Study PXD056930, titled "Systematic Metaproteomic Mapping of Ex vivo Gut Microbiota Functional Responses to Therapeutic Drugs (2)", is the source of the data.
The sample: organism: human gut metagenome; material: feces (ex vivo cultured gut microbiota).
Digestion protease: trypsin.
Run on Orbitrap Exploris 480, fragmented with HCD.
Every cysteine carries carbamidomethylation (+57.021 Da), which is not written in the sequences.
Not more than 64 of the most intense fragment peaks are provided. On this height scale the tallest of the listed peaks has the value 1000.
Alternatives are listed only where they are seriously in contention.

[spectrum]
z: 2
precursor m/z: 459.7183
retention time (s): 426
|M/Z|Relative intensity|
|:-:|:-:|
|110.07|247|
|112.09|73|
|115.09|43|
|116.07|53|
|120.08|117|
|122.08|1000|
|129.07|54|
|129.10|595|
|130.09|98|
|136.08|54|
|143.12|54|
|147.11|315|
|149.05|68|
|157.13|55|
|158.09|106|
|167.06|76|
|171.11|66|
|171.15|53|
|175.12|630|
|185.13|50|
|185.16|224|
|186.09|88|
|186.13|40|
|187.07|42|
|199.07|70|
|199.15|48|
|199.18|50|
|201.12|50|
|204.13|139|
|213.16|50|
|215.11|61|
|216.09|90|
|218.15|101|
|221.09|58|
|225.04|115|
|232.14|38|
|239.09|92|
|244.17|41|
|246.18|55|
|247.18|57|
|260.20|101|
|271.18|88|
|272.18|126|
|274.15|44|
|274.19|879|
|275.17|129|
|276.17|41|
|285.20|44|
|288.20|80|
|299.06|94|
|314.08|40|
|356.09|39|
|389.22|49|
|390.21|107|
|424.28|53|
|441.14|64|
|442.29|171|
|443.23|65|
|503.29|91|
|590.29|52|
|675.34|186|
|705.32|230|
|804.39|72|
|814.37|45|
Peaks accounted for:
- 175.12: y1
- 675.34: y6
- 390.21: y3
- 158.09: y1-NH3
- 503.29: y4
- 216.09: a2
- 112.09: imm. R-NH3
- 804.39: y7
- 276.17: y2
Ranking: {"NEGDINTR": "99%"}
Modified residues: none
Calculated mass: 917.4203 Da
Bonds covered: 6 of 7
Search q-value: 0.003
Neutral mass: 917.422 Da
Residues whose order the peaks leave open: G3-D4